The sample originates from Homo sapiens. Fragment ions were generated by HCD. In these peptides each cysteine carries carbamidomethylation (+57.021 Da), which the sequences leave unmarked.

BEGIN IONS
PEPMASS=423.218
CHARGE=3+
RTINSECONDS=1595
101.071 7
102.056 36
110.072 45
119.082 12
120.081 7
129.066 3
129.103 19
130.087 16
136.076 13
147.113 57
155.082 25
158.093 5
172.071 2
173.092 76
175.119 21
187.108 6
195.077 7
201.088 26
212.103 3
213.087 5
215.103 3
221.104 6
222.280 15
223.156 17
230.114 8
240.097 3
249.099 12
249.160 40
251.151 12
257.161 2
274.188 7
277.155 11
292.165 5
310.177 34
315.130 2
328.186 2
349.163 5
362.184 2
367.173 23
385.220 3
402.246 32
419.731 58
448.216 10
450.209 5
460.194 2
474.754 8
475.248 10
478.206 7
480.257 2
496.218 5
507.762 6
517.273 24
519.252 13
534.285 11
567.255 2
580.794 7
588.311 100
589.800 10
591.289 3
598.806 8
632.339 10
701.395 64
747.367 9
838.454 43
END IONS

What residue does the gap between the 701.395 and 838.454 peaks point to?
The distance between the peaks is 137.059, which fits the residue mass of histidine (H), 137.059.

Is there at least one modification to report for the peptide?
No, there is none to report.

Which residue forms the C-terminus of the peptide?
Arginine, symbol R.

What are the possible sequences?
AETQHIADQVR
Probability correct: 99%

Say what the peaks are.
101.071: Q immonium, 102.056: E immonium, 110.072: H immonium, 158.093: y1-17, 173.092: a2, 175.119: y1, 201.088: b2, 212.103: TQ-18 internal, 223.156: HI-28 internal, 230.114: TQ internal, 251.151: HI internal, 257.161: y2-17, 274.188: y2, 315.130: ADQ internal, 349.163: TQH-18 internal, 367.173: TQH internal, 385.220: y3-17, 402.246: y3, 419.731: y7^2, 474.754: y8-18^2, 475.248: y8-17^2, 480.257: TQHI internal, 496.218: ETQH internal, 517.273: y4, 534.285: y9^2, 567.255: b5, 588.311: y5, 589.800: y10-18^2, 598.806: y10^2, 701.395: y6, 838.454: y7